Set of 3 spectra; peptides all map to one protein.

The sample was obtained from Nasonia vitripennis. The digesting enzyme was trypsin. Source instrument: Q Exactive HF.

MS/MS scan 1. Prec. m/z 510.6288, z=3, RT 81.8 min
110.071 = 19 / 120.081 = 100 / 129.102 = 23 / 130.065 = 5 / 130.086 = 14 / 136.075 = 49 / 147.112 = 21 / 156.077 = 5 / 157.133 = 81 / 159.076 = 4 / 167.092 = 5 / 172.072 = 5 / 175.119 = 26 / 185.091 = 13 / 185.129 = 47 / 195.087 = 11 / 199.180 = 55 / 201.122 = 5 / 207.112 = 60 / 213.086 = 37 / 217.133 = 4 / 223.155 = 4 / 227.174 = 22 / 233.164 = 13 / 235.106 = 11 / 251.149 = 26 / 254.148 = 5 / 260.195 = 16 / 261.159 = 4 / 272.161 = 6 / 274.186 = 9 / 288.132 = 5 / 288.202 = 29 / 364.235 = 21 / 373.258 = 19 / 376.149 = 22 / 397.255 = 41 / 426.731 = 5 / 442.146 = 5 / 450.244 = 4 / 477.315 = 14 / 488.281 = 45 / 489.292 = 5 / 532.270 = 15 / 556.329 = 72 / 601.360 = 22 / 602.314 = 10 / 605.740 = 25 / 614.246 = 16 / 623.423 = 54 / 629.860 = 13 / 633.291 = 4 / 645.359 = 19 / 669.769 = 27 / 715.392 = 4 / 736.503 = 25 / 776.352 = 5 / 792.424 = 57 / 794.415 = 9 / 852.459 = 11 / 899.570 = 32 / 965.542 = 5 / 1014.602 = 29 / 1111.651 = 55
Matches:
  LASFPDYLLLHLK, 0.99
Peaks accounted for: 110.071 imm H; 120.081 imm F; 129.102 y1-H2O+; 130.086 y1-NH3+; 136.075 imm Y; 147.112 y1+; 157.133 a2+; 159.076 int. AS; 185.091 int. PD-CO; 185.129 b2+; 199.180 int. LL-CO; 207.112 int. SF-CO; 213.086 int. PD; 223.155 int. LH-CO; 227.174 int. LL; 235.106 int. SF; 251.149 int. LH; 254.148 b3-H2O+; 260.195 y2+; 272.161 b3+; 364.235 int. LLH; 376.149 int. PDY; 397.255 y3+; 477.315 int. LLLH; 556.329 y9++; 602.314 int. PDYLL; 623.423 y5+; 629.860 y10++; 736.503 y6+; 776.352 b7-H2O+; 899.570 y7+; 1014.602 y8+; 1111.651 y9+

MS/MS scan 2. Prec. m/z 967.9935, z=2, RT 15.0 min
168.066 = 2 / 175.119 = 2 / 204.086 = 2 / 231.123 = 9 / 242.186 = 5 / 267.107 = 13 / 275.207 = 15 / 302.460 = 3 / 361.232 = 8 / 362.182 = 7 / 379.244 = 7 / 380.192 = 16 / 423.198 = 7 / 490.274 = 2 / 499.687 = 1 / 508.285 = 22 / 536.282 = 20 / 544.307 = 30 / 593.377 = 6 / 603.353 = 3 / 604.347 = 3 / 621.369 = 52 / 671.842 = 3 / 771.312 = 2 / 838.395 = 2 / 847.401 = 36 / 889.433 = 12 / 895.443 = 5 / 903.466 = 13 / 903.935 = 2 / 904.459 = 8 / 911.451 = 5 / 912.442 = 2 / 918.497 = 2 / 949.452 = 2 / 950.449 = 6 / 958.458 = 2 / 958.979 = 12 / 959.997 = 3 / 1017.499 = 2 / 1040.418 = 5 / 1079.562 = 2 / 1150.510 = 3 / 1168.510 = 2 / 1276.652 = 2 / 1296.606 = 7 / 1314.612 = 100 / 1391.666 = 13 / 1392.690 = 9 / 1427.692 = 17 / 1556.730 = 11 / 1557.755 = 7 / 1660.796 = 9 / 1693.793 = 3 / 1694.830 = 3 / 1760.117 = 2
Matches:
  IKHEIPAEQTEDGPDKK, 0.99
Peaks accounted for: 242.186 b2+; 267.107 int. HE; 275.207 y2+; 361.232 b3-H2O+; 362.182 int. HEI-H2O; 379.244 b3+; 380.192 int. HEI; 490.274 b4-H2O+; 508.285 b4+; 544.307 y5+; 593.377 a5+; 603.353 b5-H2O+; 604.347 b5-NH3+; 621.369 b5+; 838.395 y15-H2O++; 847.401 y15++; 889.433 y8+; 911.451 y16++; 918.497 b8+; 958.979 precursor-H2O++; 1276.652 b11+; 1296.606 y12-H2O+; 1314.612 y12+; 1391.666 b12+; 1427.692 y13+; 1556.730 y14+; 1660.796 b15+; 1693.793 y15+

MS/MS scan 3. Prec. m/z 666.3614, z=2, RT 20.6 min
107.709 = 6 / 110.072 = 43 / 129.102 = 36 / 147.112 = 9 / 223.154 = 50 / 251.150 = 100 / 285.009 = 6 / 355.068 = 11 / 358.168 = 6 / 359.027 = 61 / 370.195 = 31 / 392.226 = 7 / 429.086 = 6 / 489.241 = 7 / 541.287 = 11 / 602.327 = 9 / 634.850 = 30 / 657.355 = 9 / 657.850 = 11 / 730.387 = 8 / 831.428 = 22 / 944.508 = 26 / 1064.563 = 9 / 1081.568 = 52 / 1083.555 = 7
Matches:
  HLHLTQLNNNK, 0.99
Peaks accounted for: 110.072 imm H; 129.102 y1-H2O+; 147.112 y1+; 223.154 a2+; 251.150 b2+; 358.168 y3-NH3+; 370.195 b3-H2O+; 489.241 y4+; 541.287 y9++; 602.327 y5+; 657.355 precursor-H2O++; 657.850 precursor-NH3++; 730.387 b6+; 831.428 y7+; 944.508 y8+; 1064.563 y9-NH3+; 1081.568 y9+

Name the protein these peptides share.
Ubiquitin carboxyl-terminal hydrolase (100122689, A0A7M7TC85).

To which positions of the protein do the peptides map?
IKHEIPAEQTEDGPDKK (71-87), HLHLTQLNNNK (170-180), LASFPDYLLLHLK (547-559).

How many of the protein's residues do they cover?
Residue count: 41 covered of 801 total (5%).